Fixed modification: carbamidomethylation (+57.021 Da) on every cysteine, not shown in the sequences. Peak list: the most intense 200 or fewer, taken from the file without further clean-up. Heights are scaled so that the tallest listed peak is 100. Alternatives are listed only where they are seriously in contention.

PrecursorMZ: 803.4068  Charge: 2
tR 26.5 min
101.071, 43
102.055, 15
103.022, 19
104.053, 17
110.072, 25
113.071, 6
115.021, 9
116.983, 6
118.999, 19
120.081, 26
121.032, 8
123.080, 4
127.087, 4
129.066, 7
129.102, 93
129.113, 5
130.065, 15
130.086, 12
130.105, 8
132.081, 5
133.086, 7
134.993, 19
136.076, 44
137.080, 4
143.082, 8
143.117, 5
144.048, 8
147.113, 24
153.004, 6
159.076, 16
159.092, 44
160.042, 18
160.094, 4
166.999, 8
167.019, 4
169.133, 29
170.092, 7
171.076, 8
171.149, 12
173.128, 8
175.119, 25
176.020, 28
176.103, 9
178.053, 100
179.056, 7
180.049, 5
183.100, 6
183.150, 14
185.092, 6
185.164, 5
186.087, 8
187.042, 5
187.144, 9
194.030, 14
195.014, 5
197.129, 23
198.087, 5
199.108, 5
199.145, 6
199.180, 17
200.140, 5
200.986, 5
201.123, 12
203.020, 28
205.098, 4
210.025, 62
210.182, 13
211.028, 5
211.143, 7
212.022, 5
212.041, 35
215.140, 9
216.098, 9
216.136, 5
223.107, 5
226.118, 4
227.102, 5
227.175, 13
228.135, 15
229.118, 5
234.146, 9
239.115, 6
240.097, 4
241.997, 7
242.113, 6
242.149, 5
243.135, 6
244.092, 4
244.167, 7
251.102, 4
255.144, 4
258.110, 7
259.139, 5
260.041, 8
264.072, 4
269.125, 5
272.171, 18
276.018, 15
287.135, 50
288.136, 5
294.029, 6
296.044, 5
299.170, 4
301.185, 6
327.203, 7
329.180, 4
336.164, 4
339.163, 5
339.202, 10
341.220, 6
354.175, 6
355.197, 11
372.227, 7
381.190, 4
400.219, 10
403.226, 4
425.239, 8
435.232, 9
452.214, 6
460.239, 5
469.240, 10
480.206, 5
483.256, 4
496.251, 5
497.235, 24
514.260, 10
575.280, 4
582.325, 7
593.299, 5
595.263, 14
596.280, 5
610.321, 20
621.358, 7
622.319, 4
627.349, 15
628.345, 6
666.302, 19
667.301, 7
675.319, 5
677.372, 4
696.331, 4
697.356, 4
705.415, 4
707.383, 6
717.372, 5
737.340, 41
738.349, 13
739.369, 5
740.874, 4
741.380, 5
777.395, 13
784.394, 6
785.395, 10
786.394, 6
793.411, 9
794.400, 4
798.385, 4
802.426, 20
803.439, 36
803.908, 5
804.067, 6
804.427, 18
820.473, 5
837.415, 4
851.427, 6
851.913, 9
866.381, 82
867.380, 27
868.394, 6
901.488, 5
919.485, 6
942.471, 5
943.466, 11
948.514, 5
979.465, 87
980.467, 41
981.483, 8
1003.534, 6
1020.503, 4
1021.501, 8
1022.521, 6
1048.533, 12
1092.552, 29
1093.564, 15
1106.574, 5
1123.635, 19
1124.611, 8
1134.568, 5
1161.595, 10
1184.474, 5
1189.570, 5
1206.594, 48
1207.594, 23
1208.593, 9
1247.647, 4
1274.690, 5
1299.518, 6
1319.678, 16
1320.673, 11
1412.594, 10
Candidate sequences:
1) TGQLNLIEAACYPR [99%]
Calculated monoisotopic mass: 1604.7981 Da | Error: +0.6 ppm | Explained intensity: 34% | Bond coverage: 12 of 13 | Protein: HECT domain E3 ubiquitin protein ligase 4 (Hectd4, E9Q2E4) | Protein positions: 3053-3066 | Organism: Mus musculus | Residues the ladder does not order: T1-G2
Peak labels: Q immonium at 101.071 | E immonium at 102.055 | R immonium at 129.113 | Y immonium at 136.076 | Y immonium+i at 137.080 | b2 at 159.076 | y1 at 175.119 | y2-NH3 at 255.144 | a3 at 259.139 | b3-H2O at 269.125 | y2 at 272.171 | b3 at 287.135 | b3+i at 288.136 | internal GQL at 299.170 | internal LNL at 341.220 | a4 at 372.227 | b4 at 400.219 | y3 at 435.232 | b5-H2O at 496.251 | b5-NH3 at 497.235 | b5 at 514.260 | y4 at 595.263 | b6-NH3 at 610.321 | b6 at 627.349 | y5 at 666.302 | y5+i at 667.301 | y6 at 737.340 | y6+i at 738.349 | prec-H2O^2 at 794.400 | y7 at 866.381 | y7+i at 867.380 | y8 at 979.465 | y8+i at 980.467 | y9 at 1092.552 | y9+i at 1093.564 | y10-NH3 at 1189.570 | y10 at 1206.594 | y10+i at 1207.594 | y10+2i at 1208.593 | y11 at 1319.678 | y11+i at 1320.673

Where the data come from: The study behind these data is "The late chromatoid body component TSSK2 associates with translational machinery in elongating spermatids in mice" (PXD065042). Source species: Mus musculus. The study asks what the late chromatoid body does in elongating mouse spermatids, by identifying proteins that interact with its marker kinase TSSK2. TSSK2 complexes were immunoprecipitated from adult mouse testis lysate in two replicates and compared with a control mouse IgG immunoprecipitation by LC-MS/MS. Experimental condition: strain: C57BL/6; material: testis lysate; treatment: anti-TSSK2 immunoprecipitation; extract: co-immunoprecipitation on Protein G beads. The sample was digested using trypsin. The measurements used Q Exactive HF as the mass spectrometer and HCD for fragmentation.